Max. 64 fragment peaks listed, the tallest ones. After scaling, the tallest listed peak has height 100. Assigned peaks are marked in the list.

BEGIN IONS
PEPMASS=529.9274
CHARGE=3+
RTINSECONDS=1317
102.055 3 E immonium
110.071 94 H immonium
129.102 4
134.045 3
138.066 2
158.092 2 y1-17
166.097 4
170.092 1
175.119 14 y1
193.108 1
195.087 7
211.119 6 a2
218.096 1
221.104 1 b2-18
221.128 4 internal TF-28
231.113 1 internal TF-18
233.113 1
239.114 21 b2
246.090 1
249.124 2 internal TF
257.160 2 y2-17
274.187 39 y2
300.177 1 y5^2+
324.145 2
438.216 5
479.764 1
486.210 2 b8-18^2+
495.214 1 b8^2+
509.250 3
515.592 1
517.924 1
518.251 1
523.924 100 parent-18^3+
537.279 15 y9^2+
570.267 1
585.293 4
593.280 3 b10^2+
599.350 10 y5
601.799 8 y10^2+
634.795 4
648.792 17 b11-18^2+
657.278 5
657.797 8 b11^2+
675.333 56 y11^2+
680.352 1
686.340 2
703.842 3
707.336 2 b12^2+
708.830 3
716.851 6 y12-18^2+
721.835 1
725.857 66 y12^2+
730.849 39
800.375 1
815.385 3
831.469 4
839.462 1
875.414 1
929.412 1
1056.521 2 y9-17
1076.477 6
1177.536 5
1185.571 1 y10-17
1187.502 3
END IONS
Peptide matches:
#1 HTFEGC(+57.02)TRPVEVR (99%)
Chemical formula: C67H106N22O21S
Bond coverage: 8 of 12
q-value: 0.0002
Source protein: CELF family protein, putative (BN1205_059020, A0A0F7UNU4)
Measured neutral mass: 1586.760 Da
Residues whose order the peaks leave open: G5-R8, P9-V10

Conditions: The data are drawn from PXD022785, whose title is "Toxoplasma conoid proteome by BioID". Sample from Toxoplasma gondii RH. The study sought to identify conoid-associated proteins in Toxoplasma gondii tachyzoites by proximity biotinylation (BioID). Three apical bait proteins (SAS6L, RNG2, MORN3) were fused to the biotin ligase BirA*, and streptavidin-enriched proteins were compared with those from the untagged parental line by label-free spectral counting. Recorded for this sample: strain: RH Δku80 TATi; material: tachyzoites; treatment: biotin; dose: 150 µM; time: 24 h; medium: ED1 medium in human foreskin fibroblasts; extract: streptavidin pulldown. The digesting enzyme was trypsin. Mass spectrometer: Q Exactive.